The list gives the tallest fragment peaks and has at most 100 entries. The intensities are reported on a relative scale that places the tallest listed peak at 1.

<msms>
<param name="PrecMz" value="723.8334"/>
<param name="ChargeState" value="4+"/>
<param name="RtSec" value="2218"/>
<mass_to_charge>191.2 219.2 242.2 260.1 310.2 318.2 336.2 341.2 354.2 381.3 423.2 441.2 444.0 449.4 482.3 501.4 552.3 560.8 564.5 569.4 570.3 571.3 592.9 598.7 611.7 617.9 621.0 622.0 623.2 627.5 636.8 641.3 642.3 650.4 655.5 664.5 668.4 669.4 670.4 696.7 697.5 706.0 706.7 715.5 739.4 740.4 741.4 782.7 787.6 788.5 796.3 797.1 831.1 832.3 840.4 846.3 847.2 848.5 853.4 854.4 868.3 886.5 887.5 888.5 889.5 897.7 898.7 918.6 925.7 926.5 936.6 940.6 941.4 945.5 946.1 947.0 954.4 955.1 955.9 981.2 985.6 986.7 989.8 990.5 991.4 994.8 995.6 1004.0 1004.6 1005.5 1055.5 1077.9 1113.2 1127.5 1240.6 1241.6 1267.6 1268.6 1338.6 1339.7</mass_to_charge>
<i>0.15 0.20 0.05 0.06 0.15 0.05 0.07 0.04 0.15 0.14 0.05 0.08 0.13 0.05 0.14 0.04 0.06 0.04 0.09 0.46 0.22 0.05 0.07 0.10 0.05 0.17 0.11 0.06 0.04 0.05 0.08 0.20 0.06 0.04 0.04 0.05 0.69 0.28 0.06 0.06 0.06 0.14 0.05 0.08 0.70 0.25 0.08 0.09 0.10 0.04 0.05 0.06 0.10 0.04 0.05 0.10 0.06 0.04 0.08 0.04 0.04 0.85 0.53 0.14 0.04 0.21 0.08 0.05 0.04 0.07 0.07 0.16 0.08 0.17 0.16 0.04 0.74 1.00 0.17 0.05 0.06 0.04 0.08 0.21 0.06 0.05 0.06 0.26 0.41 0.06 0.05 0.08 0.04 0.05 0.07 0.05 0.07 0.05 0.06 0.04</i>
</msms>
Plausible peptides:
#1 SEHSEAPDHHLSTYSDGGVFAVSTAYK (99%)
Bonds covered: 18 of 26
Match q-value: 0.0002
Protein: Nebulin (NEB, P20929)
Organism: Homo sapiens
Order not shown by the fragments: S1-E2, E5-A6, P7-D8, S12-D16, Y26-K27
Peak assignments: 191.2 y(3)++; 310.2 y(2); 336.2 b(3)-H2O; 354.2 b(3); 381.3 y(3); 423.2 b(4)-H2O; 441.2 b(4); 444.0 y(8)++; 482.3 y(4); 564.5 b(10)++; 569.4 y(5); 598.7 b(16)+++; 617.9 b(17)+++; 621.0 b(11)++; 641.3 b(6); 642.3 b(6) M+1; 650.4 y(6)-H2O; 668.4 y(6); 669.4 y(6) M+1; 706.0 b(13)-H2O++; 739.4 y(7); 740.4 y(7) M+1; 787.6 b(14)-H2O++; 831.1 b(15)-H2O++; 853.4 b(8); 854.4 b(8) M+1; 886.5 y(8); 887.5 y(8) M+1; 897.7 b(16)++; 945.5 b(18)-H2O++; 954.4 b(18)++; 985.6 y(9); 986.7 y(9) M+1; 990.5 b(9); 991.4 b(9) M+1; 1004.0 b(19)++; 1077.9 y(20)++ or b(20)++; 1113.2 b(21)++; 1127.5 b(10); 1240.6 b(11); 1241.6 b(11) M+1; 1338.6 y(25)++

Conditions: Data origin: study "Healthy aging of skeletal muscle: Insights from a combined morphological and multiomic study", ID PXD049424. Species of origin: Homo sapiens. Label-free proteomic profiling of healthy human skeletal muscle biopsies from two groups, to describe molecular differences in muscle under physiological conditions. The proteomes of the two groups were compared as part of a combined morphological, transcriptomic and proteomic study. The peptides result from digestion with trypsin. Note that the data were acquired on Orbitrap Fusion Lumos with HCD fragmentation. Fragments were measured at unit resolution, so match them within 0.5 m/z.